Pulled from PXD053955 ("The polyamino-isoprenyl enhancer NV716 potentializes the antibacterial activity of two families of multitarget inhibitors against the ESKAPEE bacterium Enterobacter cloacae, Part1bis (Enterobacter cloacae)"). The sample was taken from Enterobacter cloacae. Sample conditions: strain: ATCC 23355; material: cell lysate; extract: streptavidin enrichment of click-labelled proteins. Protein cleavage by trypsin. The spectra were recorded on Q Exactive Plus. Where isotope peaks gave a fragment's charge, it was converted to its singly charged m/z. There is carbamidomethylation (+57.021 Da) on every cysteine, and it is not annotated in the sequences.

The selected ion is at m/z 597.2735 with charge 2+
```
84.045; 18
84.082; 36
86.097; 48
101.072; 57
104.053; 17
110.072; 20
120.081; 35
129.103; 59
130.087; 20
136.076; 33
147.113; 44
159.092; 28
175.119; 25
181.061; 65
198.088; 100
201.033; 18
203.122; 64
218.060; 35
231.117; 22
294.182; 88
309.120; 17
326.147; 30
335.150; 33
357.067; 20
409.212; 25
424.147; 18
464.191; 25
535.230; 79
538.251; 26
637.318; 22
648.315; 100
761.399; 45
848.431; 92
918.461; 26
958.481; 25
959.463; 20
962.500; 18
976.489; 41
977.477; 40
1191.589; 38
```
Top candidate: GCQSLLAECR, probability 99%
Modifications: only the fixed ones
Calculated monoisotopic mass: 1192.5329 Da
Explained intensity: 41%
Protein match: Ribonuclease BN (rbn, A0A7H8UEV6)
Position in protein: 279-288
Organism: Enterobacter cloacae
Observed mass: 1192.532 Da
Order taken from the database: G1-C2
Ions assigned:
```
84.045; 18 [Imm-E-H2O]
84.082; 36 [?]
86.097; 48 [Imm-L/I]
101.072; 57 [Imm-Q]
104.053; 17 [?]
110.072; 20 [?]
120.081; 35 [?]
129.103; 59 [?]
130.087; 20 [?]
136.076; 33 [?]
147.113; 44 [?]
159.092; 28 [?]
175.119; 25 [y1]
181.061; 65 [?]
198.088; 100 [?]
201.033; 18 [?]
203.122; 64 [?]
218.060; 35 [b2]
231.117; 22 [?]
294.182; 88 [?]
309.120; 17 [?]
326.147; 30 [?]
335.150; 33 [y2]
357.067; 20 [?]
409.212; 25 [?]
424.147; 18 [?]
464.191; 25 [y3]
535.230; 79 [y4]
538.251; 26 [?]
637.318; 22 [?]
648.315; 100 [y5]
761.399; 45 [y6]
848.431; 92 [y7]
918.461; 26 [?]
958.481; 25 [y8-H2O]
959.463; 20 [y8-NH3]
962.500; 18 [?]
976.489; 41 [y8]
977.477; 40 [?]
1191.589; 38 [?]
```